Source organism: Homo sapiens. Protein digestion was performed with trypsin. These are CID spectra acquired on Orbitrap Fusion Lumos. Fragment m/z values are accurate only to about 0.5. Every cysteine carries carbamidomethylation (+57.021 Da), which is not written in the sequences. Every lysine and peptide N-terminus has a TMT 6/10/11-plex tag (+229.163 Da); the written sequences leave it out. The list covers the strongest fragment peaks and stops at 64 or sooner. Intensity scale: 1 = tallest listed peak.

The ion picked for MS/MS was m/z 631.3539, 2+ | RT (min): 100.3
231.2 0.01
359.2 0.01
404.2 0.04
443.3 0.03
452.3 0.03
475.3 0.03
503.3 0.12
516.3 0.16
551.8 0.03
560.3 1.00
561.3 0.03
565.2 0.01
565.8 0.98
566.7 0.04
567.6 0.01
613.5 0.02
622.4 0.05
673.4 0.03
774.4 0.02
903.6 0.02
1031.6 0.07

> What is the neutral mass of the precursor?
1260.693 Da, found by subtracting 1.00728 from the m/z and multiplying the difference by 2.

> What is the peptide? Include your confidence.
VACITEQVL [99%]

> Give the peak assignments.
231.2 y2
359.2 y3
560.3 b3
673.4 b4
774.4 b5
903.6 b6
1031.6 b7
516.3 b7 2+
622.4 parent-H2O 2+
561.3 b3 iso1